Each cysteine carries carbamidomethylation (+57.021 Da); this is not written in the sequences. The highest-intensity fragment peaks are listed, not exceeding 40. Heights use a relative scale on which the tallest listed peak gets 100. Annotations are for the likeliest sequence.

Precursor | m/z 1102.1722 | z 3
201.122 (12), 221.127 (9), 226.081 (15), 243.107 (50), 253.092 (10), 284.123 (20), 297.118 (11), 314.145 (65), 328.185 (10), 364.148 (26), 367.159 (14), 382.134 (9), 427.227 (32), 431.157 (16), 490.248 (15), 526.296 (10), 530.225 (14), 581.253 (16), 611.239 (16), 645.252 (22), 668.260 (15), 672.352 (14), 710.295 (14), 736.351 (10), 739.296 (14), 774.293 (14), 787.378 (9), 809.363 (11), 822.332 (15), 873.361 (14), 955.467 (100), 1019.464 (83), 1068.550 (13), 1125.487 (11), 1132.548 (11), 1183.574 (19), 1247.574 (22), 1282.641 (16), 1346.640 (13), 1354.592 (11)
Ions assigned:
y4	490.25
y6 +M(ox)V	736.35
y9 +PAD	1019.46
y10 +I	1132.55
y11 +D	1247.57
y12 +V	1346.64
b2 +NQ	243.11
b3 +A	314.15
b4 +I	427.23
b5 +V	526.30
b9	1125.49
b11 +TQ	1354.59
y6-CH4SO	672.35
y7-CH4SO	787.38
y9-CH4SO	955.47
y10-CH4SO	1068.55
y11-CH4SO	1183.57
y12-CH4SO	1282.64
b2-NH3	226.08
b3-NH3	297.12
int. HD	253.09
int. PAD	284.12
int. DIV	328.19
int. TFD	364.15
int. HDE	382.13
int. PADM(ox)	431.16
int. PADM(ox)V	530.23
int. PADM(ox)VD	645.25
Top candidate: NQAIVW(diox)HDETQGATFDIVDIPADM(ox)VDEVK
ID confidence: less likely, 35%
Runners-up: none close
Neutral mass: 3303.495 Da

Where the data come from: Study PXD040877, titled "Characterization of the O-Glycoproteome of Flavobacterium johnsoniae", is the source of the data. The material is from Flavobacterium johnsoniae UW101. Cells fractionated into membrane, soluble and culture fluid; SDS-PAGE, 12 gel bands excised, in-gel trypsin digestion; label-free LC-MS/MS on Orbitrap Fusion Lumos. Recorded for this sample: strain: UW101; material: soluble fraction; extract: SDS-PAGE gel bands, trypsin digest. For digestion, trypsin was used. The peptides were measured on Orbitrap Fusion Lumos.